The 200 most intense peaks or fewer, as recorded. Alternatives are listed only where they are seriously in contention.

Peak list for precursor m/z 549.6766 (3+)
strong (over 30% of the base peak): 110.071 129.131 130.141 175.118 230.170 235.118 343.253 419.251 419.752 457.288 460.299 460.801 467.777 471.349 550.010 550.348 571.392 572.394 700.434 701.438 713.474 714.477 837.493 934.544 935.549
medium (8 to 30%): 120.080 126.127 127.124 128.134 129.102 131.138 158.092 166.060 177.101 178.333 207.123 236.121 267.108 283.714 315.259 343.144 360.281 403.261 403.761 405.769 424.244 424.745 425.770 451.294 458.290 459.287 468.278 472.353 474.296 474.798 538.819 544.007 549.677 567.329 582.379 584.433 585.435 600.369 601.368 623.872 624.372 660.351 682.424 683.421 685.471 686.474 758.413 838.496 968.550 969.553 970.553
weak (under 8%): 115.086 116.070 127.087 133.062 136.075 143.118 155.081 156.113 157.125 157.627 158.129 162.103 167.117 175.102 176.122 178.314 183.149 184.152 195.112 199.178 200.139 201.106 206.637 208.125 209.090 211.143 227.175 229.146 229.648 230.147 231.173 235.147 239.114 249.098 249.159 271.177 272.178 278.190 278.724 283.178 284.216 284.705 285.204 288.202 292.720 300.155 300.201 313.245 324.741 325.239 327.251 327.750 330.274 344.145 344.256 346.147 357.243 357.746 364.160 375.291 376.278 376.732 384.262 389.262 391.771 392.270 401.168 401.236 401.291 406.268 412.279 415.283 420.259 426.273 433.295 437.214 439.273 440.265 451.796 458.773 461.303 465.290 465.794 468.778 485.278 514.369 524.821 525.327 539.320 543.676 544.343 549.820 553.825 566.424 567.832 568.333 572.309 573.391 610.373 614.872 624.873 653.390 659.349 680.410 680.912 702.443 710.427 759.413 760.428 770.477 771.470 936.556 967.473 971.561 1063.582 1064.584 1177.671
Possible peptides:
1. LK(tmt)LEPHEGLLLR [confident, 99%]
Mods: a TMT 6/10/11-plex tag on K2; Matched intensity: 60%; Bonds covered: 10 of 11; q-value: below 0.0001; Protein match: Amino acid transporter heavy chain SLC3A2 (SLC3A2, P08195); Residues: 614-625; Observed mass: 1646.008 Da
Identified fragments: 110.071: imm H | 126.127: tag reporter | 127.124: tag reporter | 128.134: tag reporter | 129.131: tag reporter | 130.141: tag reporter | 131.138: tag reporter | 158.092: y1-NH3 | 175.118: y1 | 176.122: y1 M+1 | 207.123: internal PH-CO | 208.125: internal PH-CO M+1 | 227.175: b2-H2O²⁺ | 230.170: whole tag | 231.173: whole tag M+1 | 235.118: internal PH | 236.121: internal PH M+1 | 239.114: internal HE-CO | 249.098: internal HE-H2O | 267.108: internal HE | 271.177: y2-NH3 | 272.178: y2-NH3 M+1 | 283.714: b3-H2O²⁺ | 284.216: b3-H2O²⁺ M+1 | 288.202: y2 | 292.720: b3²⁺ | 300.155: internal EGL | 357.243: b4²⁺ | 357.746: b4²⁺ M+1 | 364.160: internal EPH | 384.262: y3-NH3 | 401.291: y3 | 405.769: b5²⁺ | 406.268: b5²⁺ M+1 | 419.251: y7²⁺ | 419.752: y7²⁺ M+1 | 437.214: internal HEGL | 458.773: y8-H2O²⁺ | 465.290: b6-H2O²⁺ | 465.794: b6-H2O²⁺ M+1 | 467.777: y8²⁺ | 468.278: y8²⁺ M+1 | 468.778: y8²⁺ M+2 | 471.349: b2 | 472.353: b2 M+1 | 474.296: b6²⁺ | 474.798: b6²⁺ M+1 | 514.369: y4 | 538.819: b7²⁺ | 539.320: b7²⁺ M+1 | 543.676: p-H2O³⁺ | 544.007: p-NH3³⁺ | 544.343: p-NH3³⁺ M+1 | 549.677: p³⁺ | 566.424: b3-H2O | 567.329: b8²⁺ | 567.832: b8²⁺ M+1 | 568.333: b8²⁺ M+2 | 571.392: y5 | 572.394: y5 M+1 | 584.433: b3 | 585.435: b3 M+1 | 614.872: b9-H2O²⁺ | 623.872: b9²⁺ | 680.410: b10²⁺ | 680.912: b10²⁺ M+1 | 682.424: y6-H2O | 683.421: y6-H2O M+1 | 700.434: y6 | 701.438: y6 M+1 | 702.443: y6 M+2 | 713.474: b4 | 714.477: b4 M+1 | 837.493: y7 | 838.496: y7 M+1 | 934.544: y8 | 935.549: y8 M+1 | 936.556: y8 M+2 | 1063.582: y9 | 1064.584: y9 M+1

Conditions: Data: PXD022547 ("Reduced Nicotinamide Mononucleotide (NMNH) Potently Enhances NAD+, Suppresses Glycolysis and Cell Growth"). This one is from Homo sapiens. Proteins extracted in 8 M urea, reduced, alkylated, trypsin digested 14 h, TMT sixplex labelled, pooled, desalted, HPLC fractionated; nano-LC-MS/MS on Orbitrap Fusion Lumos in data-dependent acquisition. Sample details: material: cultured cells. Digestion was done with trypsin. Note that the data were acquired on Orbitrap Fusion Lumos with HCD fragmentation.